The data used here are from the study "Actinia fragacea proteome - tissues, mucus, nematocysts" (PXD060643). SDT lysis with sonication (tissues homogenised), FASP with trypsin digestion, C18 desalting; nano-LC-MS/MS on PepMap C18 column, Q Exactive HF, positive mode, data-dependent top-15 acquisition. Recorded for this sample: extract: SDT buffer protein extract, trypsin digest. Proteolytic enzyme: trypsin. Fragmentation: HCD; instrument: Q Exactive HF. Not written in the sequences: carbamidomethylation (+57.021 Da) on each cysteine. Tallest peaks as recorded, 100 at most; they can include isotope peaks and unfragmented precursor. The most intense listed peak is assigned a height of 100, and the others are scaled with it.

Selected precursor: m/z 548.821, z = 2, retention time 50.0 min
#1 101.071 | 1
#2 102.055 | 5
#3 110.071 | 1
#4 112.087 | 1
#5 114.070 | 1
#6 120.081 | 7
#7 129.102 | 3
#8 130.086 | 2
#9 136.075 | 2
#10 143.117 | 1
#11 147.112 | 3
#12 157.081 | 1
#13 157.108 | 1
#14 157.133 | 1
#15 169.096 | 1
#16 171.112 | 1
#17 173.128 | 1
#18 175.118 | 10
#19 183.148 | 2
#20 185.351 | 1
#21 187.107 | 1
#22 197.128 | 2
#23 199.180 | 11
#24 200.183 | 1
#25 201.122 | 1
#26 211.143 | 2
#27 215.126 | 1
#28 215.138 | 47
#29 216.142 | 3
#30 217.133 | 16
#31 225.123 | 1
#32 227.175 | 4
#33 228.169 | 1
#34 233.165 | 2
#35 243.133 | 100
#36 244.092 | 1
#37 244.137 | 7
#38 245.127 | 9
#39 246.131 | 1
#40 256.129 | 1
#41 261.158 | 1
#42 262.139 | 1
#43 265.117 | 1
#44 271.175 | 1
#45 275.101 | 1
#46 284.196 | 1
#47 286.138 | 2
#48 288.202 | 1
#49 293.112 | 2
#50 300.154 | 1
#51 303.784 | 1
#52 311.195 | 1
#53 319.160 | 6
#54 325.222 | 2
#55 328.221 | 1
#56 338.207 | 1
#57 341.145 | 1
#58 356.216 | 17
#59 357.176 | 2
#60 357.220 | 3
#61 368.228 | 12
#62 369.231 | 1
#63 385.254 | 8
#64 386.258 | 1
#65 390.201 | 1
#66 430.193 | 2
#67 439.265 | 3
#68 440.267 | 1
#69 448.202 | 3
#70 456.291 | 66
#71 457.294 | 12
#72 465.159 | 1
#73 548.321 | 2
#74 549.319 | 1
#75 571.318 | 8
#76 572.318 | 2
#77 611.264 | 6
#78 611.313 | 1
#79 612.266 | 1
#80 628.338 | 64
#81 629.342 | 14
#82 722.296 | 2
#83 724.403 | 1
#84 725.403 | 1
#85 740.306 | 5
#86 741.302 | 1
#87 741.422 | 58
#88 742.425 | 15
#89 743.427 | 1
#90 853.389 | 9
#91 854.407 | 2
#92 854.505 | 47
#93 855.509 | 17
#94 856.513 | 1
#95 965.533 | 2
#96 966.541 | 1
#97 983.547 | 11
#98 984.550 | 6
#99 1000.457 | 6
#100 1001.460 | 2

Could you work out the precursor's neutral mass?
Take the m/z, subtract 1.00728, multiply what remains by 2, and you get 1095.627 Da.

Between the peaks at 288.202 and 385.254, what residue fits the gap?
The distance between the peaks is 97.052, which fits the residue mass of proline (P), 97.053.

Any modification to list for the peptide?
None to report.

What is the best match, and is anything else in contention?
  IEILGDAPLR: near certain, 99%

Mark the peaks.
b2	243.13
y4	456.29
y6	628.34
y7	741.42
a2	215.14
y8	854.51
b3	356.22
y8 13C	855.51
y7 13C	742.43
y6 13C	629.34
y3-NH3	368.23
y4 13C	457.29
internal IL-CO	199.18
y9	983.55
y1	175.12
y3	385.25
y5	571.32
b2 13C	244.14
y9 13C	984.55
imm. E	102.06
internal IL	227.18
a2 13C	216.14
y4-NH3	439.27
b3 13C	357.22
internal LGD	286.14
y5 13C	572.32
internal PL	211.14
y9-H2O	965.53
internal LGDA	357.18
internal PL-CO	183.15
internal IL-CO 13C	200.18
y6-NH3	611.31
y8 13C2	856.51
b3-H2O	338.21
b2-H2O	225.12
internal LG-CO	143.12
internal LG	171.11
y7-NH3	724.40
y7 13C2	743.43
y2	288.20
y3-NH3 13C	369.23
internal AP	169.10
internal GDAP	341.15
y1-H2O	157.11
imm. R-NH3	112.09
internal ILG	284.20
y4-NH3 13C	440.27
y9-H2O 13C	966.54
internal GDA	244.09
y3 13C	386.26
a3	328.22
y7-NH3 13C	725.40
y2-NH3	271.18

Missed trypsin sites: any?
No, none.

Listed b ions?
b2 and b3.

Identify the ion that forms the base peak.
The identity of the m/z 243.133 peak is b2: the first 2 residues (IE), charge 1+.